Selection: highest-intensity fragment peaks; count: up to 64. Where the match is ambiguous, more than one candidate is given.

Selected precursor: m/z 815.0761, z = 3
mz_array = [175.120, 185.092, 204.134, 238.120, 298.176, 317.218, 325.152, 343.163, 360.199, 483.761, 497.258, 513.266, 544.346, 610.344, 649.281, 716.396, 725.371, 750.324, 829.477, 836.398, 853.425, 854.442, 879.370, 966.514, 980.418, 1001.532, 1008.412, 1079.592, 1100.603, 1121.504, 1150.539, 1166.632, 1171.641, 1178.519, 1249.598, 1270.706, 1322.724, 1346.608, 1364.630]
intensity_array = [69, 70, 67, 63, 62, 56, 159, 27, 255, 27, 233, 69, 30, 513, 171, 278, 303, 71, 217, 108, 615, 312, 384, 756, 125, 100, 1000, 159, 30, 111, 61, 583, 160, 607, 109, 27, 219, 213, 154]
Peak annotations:
- y1 +R, 175.120
- y3 +GQ, 360.199
- y4 +H, 497.258
- y5 +L, 610.344
- y6 +D, 725.371
- y7 +Q, 853.425
- y8 +L, 966.514
- y8++, 483.761
- y9 +I, 1079.592
- y10 +S, 1166.632
- y12 +GV, 1322.724
- b5, 649.281
- b6 +T, 750.324
- b7 +E, 879.370
- b8 +E, 1008.412
- b9 +I, 1121.504
- b10 +G, 1178.519
- b12 +VS, 1364.630
- y7-NH3, 836.398
- b12-H2O, 1346.608
- a8, 980.418
Putative IDs:
- RTMMETEEIGVSILQDLHGQR	99%
Modified residues: none | Elemental formula: C101H171N31O35S2 | Calculated mass: 2442.1995 Da | Precursor mass error: +2.8 ppm | Bonds covered: 15 of 20 | Precursor neutral mass: 2442.206 Da

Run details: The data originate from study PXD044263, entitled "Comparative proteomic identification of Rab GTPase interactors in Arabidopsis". Sample from Arabidopsis thaliana. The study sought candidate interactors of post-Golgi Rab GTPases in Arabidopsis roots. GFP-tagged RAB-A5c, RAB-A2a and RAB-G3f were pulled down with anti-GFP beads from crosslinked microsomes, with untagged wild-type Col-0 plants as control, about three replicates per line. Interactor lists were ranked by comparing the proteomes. Sample conditions: strain: Col-0; material: roots; treatment: naphthyl acetic acid; dose: 5 µM; time: 3 days after treatment (17 days growth); medium: 0.3x Murashige and Skoog, 1% sucrose, liquid; extract: anti-GFP co-immunoprecipitation of crosslinked microsomes. The sample was digested using trypsin. The measurements were made on Q Exactive.